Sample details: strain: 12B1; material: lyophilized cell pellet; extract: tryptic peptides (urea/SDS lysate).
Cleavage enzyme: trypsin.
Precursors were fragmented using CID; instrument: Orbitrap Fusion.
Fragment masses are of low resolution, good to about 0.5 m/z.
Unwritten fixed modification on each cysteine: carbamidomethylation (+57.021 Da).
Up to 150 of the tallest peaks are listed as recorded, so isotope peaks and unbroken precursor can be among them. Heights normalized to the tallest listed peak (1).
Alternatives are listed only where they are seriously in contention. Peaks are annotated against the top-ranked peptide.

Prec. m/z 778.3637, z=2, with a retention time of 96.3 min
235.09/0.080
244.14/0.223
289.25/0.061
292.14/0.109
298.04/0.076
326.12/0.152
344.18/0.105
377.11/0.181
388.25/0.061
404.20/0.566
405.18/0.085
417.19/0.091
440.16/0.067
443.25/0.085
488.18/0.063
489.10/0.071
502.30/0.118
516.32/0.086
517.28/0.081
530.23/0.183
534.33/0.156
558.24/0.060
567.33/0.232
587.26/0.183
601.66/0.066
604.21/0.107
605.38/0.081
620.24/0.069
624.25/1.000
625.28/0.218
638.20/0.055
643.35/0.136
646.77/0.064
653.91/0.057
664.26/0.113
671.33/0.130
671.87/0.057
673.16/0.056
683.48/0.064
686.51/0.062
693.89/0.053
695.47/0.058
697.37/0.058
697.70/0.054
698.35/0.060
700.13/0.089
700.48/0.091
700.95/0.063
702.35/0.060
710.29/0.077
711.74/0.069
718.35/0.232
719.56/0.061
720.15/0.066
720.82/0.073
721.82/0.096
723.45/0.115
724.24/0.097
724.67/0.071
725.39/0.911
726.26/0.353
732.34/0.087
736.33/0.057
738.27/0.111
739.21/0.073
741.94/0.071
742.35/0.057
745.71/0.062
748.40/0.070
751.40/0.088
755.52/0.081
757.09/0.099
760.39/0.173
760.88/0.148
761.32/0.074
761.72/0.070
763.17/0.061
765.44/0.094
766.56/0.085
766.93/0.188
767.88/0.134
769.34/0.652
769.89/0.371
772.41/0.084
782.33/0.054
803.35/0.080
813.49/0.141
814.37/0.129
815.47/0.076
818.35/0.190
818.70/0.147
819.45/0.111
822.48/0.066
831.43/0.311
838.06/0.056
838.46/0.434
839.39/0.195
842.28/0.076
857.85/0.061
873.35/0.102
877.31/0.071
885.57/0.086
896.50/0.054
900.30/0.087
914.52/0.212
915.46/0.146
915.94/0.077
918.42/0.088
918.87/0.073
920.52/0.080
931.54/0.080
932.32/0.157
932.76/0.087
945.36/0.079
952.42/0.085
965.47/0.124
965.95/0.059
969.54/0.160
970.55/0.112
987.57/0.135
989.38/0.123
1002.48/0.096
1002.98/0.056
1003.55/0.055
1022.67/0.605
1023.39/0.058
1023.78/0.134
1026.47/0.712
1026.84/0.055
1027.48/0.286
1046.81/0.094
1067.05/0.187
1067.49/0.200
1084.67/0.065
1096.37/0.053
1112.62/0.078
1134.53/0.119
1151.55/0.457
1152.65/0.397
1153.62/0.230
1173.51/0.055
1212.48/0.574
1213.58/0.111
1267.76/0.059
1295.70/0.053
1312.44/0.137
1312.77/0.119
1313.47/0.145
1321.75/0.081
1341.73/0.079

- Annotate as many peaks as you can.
  244.14 y2 +PK, 404.20 y3 +C, 567.33 y4 +Y, 624.25 y5 +G, 725.39 y6 +T, 838.46 y7 +L, 969.54 y8 +M, 1026.47 y9 +G, 1212.48 y10 +W, 671.33 y11^2+ +E, 721.82 y12^2+ +T, 344.18 b3 +ITE, 530.23 b4 +W, 587.26 b5 +G, 718.35 b6 +M, 831.43 b7 +L, 952.42 y8-NH3, 326.12 b3-H2O, 813.49 b7-H2O, 914.52 b8-H2O, 1134.53 b10-H2O, 502.30 a4, 769.34 prec-H2O^2+, 405.18 y3 iso1, 625.28 y5 iso1, 726.26 y6 iso1, 839.39 y7 iso1, 915.46 b8-H2O iso1, 970.55 y8 iso1, 1213.58 y10 iso1

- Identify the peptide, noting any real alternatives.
  ITEWGMLTGYCPK
Conf.: secure